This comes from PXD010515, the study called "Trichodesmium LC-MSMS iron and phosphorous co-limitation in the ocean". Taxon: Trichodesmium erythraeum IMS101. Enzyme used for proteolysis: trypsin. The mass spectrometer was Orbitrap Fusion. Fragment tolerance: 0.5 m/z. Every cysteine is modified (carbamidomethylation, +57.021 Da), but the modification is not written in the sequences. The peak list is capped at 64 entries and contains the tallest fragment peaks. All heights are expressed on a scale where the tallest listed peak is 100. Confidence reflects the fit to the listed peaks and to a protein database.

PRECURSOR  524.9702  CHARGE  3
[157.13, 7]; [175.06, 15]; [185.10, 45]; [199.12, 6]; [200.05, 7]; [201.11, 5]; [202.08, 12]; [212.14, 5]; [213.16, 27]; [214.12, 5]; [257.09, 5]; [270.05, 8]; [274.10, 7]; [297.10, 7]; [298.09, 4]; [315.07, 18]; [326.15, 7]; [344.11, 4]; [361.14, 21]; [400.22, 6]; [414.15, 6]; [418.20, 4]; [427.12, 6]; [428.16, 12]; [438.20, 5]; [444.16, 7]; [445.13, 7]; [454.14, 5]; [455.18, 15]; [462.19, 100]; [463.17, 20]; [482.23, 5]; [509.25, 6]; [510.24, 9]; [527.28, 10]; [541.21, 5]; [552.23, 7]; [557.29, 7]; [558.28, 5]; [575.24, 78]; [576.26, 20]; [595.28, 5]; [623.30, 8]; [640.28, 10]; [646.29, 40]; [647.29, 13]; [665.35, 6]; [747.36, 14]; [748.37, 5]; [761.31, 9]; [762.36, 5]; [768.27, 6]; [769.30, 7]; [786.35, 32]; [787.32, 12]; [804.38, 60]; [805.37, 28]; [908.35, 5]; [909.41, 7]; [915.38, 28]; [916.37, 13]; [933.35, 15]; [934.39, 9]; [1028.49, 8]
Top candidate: VLLSNLEGTAITSVR
Assignment confidence: 99%
Modifications: none
Formula: C68H121N19O23
Monoisotopic mass: 1571.8883 Da
Share of listed intensity explained: 75%
Backbone bonds with an ion: 12 of 14
Explained peaks:
[157.13, 7] = y1-H2O; [175.06, 15] = y1; [185.10, 45] = a2; [199.12, 6] = ?; [200.05, 7] = ?; [201.11, 5] = ?; [202.08, 12] = ?; [212.14, 5] = ?; [213.16, 27] = b2; [214.12, 5] = ?; [257.09, 5] = y2-NH3; [270.05, 8] = ?; [274.10, 7] = y2; [297.10, 7] = ?; [298.09, 4] = ?; [315.07, 18] = ?; [326.15, 7] = b3; [344.11, 4] = y3-NH3; [361.14, 21] = y3; [400.22, 6] = ?; [414.15, 6] = ?; [418.20, 4] = ?; [427.12, 6] = ?; [428.16, 12] = ?; [438.20, 5] = ?; [444.16, 7] = y4-H2O; [445.13, 7] = ?; [454.14, 5] = ?; [455.18, 15] = b9-H2O(2+); [462.19, 100] = y4; [463.17, 20] = y4+i; [482.23, 5] = ?; [509.25, 6] = b5-H2O; [510.24, 9] = b5-NH3; [527.28, 10] = b5; [541.21, 5] = ?; [552.23, 7] = ?; [557.29, 7] = y5-H2O; [558.28, 5] = ?; [575.24, 78] = y5; [576.26, 20] = y5+i; [595.28, 5] = ?; [623.30, 8] = b6-NH3; [640.28, 10] = b6; [646.29, 40] = y6; [647.29, 13] = y6+i; [665.35, 6] = ?; [747.36, 14] = y7; [748.37, 5] = y7+i; [761.31, 9] = ?; [762.36, 5] = ?; [768.27, 6] = ?; [769.30, 7] = b7; [786.35, 32] = ?; [787.32, 12] = ?; [804.38, 60] = y8; [805.37, 28] = y8+i; [908.35, 5] = ?; [909.41, 7] = b9-H2O; [915.38, 28] = y9-H2O; [916.37, 13] = y9-H2O+i; [933.35, 15] = y9; [934.39, 9] = y9+i; [1028.49, 8] = y10-H2O